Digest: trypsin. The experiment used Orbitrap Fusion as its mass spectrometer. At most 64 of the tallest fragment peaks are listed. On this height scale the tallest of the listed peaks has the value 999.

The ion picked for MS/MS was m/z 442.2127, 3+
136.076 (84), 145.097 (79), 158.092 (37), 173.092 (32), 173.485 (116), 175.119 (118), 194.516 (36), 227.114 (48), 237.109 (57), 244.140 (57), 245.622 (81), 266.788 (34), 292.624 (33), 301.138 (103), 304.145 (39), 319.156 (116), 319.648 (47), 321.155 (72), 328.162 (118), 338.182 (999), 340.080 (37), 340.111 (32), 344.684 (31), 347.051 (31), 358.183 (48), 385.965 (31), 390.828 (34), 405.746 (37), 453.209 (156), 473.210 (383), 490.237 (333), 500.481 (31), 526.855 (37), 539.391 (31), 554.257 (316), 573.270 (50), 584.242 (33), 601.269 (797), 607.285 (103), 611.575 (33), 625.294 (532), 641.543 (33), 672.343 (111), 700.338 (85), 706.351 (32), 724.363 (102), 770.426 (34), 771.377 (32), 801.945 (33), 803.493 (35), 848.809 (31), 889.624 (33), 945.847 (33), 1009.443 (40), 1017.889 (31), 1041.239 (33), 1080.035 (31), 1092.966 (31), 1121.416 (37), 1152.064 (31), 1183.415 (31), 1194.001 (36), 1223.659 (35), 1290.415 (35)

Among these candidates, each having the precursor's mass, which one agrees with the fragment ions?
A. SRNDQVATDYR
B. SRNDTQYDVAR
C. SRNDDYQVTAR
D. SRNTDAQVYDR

Answer: A
Matched b and y ion counts: 14 for A, 5 for B, 5 for C and 4 for D.

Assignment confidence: 0.99
Annotated peaks: y1 +R (175.12); y2 +Y (338.18); y3 +D (453.21); y4 +T (554.26); y5 +A (625.29); y6 +V (724.36); b2 +SR (244.14); b3 +N (358.18); b4 +D (473.21); b4++ (237.11); b5 +Q (601.27); b5++ (301.14); b6 +V (700.34); b7 +A (771.38); y1-NH3 (158.09); y2-NH3 (321.16); y5-H2O (607.29); y5-H2O++ (304.15); y6-H2O (706.35); b2-NH3 (227.11); b5-NH3 (584.24); b5-NH3++ (292.62); a5 (573.27); a6 (672.34); int. AT-CO (145.10); int. AT (173.09); Imm-Y (136.08)